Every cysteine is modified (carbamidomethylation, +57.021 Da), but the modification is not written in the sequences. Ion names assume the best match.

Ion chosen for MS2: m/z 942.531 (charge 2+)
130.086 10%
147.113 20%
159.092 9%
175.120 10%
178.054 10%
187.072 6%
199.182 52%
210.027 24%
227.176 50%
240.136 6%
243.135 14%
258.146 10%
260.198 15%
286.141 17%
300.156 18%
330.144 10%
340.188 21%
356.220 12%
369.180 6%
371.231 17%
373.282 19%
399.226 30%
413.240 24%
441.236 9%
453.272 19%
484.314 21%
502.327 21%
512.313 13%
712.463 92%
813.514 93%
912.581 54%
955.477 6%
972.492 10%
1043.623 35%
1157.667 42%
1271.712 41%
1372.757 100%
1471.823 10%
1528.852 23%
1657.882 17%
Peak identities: 130.086 -> y1-NH3+ | 147.113 -> y1+ | 187.072 -> EG internal | 199.182 -> a2+ | 227.176 -> b2+ | 240.136 -> GVT-H2O internal | 243.135 -> LE internal | 258.146 -> GVT internal | 260.198 -> y2+ | 286.141 -> EGV internal | 300.156 -> LEG internal | 330.144 -> TNN internal | 340.188 -> PIE internal | 356.220 -> b3+ | 373.282 -> y3+ | 399.226 -> LEGV internal | 413.240 -> b4+ | 441.236 -> TPIE internal | 453.272 -> PIEL internal | 484.314 -> y4-H2O+ | 502.327 -> y4+ | 512.313 -> b5+ | 712.463 -> y6+ | 813.514 -> y7+ | 912.581 -> y8+ | 972.492 -> b9+ | 1043.623 -> y9+ | 1157.667 -> y10+ | 1271.712 -> y11+ | 1372.757 -> y12+ | 1471.823 -> y13+ | 1528.852 -> y14+ | 1657.882 -> y15+
Peptide call: ILEGVTNNMVTPIELIK
Confidence: very strong, 99%
Calculated mass: 1883.0438 Da | Matched intensity: 92% | Backbone bonds with an ion: 14 of 16 | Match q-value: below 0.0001 | Measured neutral mass: 1883.047 Da | Stretches of unproven order: P12-I13

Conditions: The proteins underwent trypsin digestion. Acquisition instrument: Q Exactive.